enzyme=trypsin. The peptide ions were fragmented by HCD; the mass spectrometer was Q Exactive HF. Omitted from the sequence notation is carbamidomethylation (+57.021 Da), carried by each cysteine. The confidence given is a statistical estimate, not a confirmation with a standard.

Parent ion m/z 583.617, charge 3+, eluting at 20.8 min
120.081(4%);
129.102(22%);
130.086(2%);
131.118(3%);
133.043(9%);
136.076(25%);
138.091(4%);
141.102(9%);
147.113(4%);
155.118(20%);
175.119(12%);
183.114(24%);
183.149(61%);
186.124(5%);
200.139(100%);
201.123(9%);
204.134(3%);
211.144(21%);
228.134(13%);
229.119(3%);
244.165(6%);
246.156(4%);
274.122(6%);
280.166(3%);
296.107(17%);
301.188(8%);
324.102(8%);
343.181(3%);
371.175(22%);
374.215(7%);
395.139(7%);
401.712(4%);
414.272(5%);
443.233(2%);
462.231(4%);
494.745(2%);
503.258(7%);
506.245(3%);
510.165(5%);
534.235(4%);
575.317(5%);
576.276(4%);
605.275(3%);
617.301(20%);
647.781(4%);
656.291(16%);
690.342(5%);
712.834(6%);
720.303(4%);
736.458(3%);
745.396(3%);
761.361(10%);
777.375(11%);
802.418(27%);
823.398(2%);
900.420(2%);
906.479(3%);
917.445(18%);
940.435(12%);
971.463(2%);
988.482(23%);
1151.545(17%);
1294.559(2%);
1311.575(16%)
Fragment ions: 175.119 y1, 246.156 y2, 374.215 y3, 503.258 y4, 617.301 y5, 745.396 y6, 802.418 y7, 401.712 y7++, 917.445 y8, 988.482 y9, 494.745 y9++, 1151.545 y10, 576.276 y10++, 1311.575 y11, 656.291 y11++, 712.834 y12++, 228.134 b2, 761.361 b6, 900.420 y8-NH3, 971.463 y9-NH3, 1294.559 y11-NH3, 647.781 y11-NH3++, 200.139 a2, 183.149 internal LP-CO, 186.124 internal GK, 211.144 internal LP, 274.122 internal IC, 296.107 internal CY-CO, 324.102 internal CY, 371.175 internal PIC, 395.139 internal CYA, 510.165 internal CYAD, 534.235 internal PICY, 605.275 internal PICYA, 720.303 internal PICYAD, 133.043 imm C(cam), 136.076 imm Y
Suggested sequence: NLPICYADGKNEQAR (confident, 99%)
PTMs: only the fixed ones | Elemental formula: C73H117N23O25S | Theoretical neutral mass: 1747.8312 Da | Backbone bonds with an ion: 13 of 14